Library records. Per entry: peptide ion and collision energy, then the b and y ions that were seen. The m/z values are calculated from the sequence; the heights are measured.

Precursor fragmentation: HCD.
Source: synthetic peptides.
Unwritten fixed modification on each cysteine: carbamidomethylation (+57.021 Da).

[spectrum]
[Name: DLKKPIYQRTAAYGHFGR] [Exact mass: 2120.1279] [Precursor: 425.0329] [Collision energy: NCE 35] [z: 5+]
# m/e	Abund [%]	ion
175.119	31	y1
190.108	4	y3++
229.118	6	b2
232.140	40	y2
258.638	53	y4++
287.148	25	y5++
291.684	2	b5++
357.213	2	b3
368.680	16	y6++
379.209	100	y3
404.198	7	y7++
421.883	15	y11+++
438.922	2	b11+++
439.717	3	y8++
462.602	3	b12+++
476.237	54	y12+++
513.932	10	y13+++
516.268	14	y4
546.283	43	y14+++
568.291	4	y10++
573.289	24	y5
588.981	5	y15+++
632.321	10	y11++
657.880	2	b11++
693.399	8	b12++
713.852	52	y12++
736.353	7	y6
770.394	25	y13++
807.390	3	y7
818.921	10	y14++
979.474	1	y9

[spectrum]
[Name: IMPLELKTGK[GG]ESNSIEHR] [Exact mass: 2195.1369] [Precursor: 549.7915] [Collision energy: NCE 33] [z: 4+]
# m/e	Abund [%]	ion
175.119	33	y1
245.132	25	b2
312.178	53	y2
441.220	59	y3
554.305	22	y4
581.299	13	y14+++
607.300	8	y9++
618.994	15	y15+++
641.337	36	y5
651.345	100	y16+++
686.334	27	y11++
750.382	42	y12++
755.379	25	y6
806.924	43	y13++
842.411	31	y7
871.445	76	y14++
927.987	66	y15++
971.454	22	y8
1270.613	9	y10
1371.661	15	y11

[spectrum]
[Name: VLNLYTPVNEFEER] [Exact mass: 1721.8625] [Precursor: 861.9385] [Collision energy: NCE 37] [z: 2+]
# m/e	Abund [%]	ion
175.119	25	y1
213.160	45	b2
304.162	22	y2
327.203	68	b3
433.204	3	y3
440.287	7	b4
510.243	3	y8++
580.273	16	y4
709.315	5	y5
823.358	12	y6
922.427	6	y7
1019.479	100	y8
1120.527	48	y9
1283.590	49	y10
1396.674	11	y11
1510.717	7	y12